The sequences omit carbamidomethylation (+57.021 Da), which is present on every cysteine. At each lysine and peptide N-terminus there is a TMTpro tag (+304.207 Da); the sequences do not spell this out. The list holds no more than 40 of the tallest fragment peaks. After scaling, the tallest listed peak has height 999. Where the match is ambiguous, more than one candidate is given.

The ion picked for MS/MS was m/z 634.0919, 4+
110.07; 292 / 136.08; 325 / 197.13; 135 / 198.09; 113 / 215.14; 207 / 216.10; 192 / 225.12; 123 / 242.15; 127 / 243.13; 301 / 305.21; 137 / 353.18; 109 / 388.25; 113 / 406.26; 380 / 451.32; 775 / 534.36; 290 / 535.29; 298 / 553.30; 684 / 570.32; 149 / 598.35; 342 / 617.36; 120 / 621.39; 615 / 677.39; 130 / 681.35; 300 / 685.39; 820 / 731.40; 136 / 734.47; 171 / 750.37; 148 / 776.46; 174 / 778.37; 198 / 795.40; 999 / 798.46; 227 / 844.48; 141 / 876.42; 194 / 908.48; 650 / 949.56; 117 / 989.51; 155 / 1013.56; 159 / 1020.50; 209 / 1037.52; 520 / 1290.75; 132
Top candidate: TM(ox)QNLEIELQSQLSM(ox)K
Estimated confidence: confident
Calculated monoisotopic mass: 2532.3425 Da
Mass error: -1.6 ppm
Bonds covered: 11 of 15
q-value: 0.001
Residues the ladder does not order: I7-Q10, S11-Q12
Peaks accounted for:
198.09	internal-QS-H2O
215.14	internal-LE-CO
216.10	internal-QS
225.12	internal-LE-H2O
242.15	internal-LQ
243.13	internal-LE
305.21	tag ion
406.26	b1
451.32	y1
534.36	y2-CH4SO
535.29	b2-H2O
553.30	b2
598.35	y2
617.36	b3-CH4SO
621.39	y3-CH4SO
681.35	b3
685.39	y3
731.40	b4-CH4SO
734.47	y4-CH4SO
778.37	b4-NH3
795.40	b4
798.46	y4
844.48	b5-CH4SO
908.48	b5
949.56	y6-CH4SO
1013.56	y6
1020.50	b6-NH3
1037.52	b6

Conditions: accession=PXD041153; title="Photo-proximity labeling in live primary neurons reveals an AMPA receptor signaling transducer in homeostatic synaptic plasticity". The sample was taken from Rattus norvegicus. Photo-proximity labeling with antibody-conjugated flavin photocatalysts was used in live primary rat neurons to biotinylate and recover proteins near the GluA1 subunit of AMPA receptors. Enriched proteins were quantified by TMT multiplexed proteomics to find interactors, leading to a calcium sensor involved in homeostatic plasticity. Sample details: material: primary neurons. Cleaved with trypsin. Acquired on Orbitrap Exploris 480. Processing: isotope clusters collapsed and converted to charge 1; other peaks left as measured.